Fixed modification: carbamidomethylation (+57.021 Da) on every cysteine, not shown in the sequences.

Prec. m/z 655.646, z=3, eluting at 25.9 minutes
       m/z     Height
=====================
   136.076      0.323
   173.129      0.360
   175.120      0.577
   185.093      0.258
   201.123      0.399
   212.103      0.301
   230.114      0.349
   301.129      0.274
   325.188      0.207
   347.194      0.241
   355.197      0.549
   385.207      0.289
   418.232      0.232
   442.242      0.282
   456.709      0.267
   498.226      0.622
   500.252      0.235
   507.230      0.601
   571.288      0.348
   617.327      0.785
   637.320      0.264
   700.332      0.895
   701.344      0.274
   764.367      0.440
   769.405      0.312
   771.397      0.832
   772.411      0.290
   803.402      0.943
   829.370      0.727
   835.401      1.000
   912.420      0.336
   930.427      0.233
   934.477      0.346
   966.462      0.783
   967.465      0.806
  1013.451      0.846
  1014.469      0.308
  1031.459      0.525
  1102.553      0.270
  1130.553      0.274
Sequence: RVADEEETTVAM(ox)GAAAAEK
Estimated probability: 99%
Mods: oxidation on M12
Share of listed intensity explained: 50%
Backbone bonds with an ion: 11 of 18
Protein: 3-oxoacyl-[acyl-carrier-protein] synthase III acetylCoA ACP transacylase (fabH, Q0RE13)
Organism: Frankia alni
Neutral mass: 1963.916 Da
Peak labels:
173.13: int TV-CO
201.12: int TV
347.19: y3
418.23: y4
442.24: b4
456.71: b8-H2O²⁺
507.23: b9-H2O²⁺
571.29: b5
617.33: y7
700.33: b6
764.37: y8
829.37: b7
835.40: y9
912.42: b8-H2O
930.43: b8
934.48: y10
1013.45: b9-H2O
1031.46: b9
1130.55: b10

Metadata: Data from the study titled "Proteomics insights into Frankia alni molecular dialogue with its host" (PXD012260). The sample material stems from Frankia alni ACN14a. Protease used: trypsin. Data were collected on Q Exactive.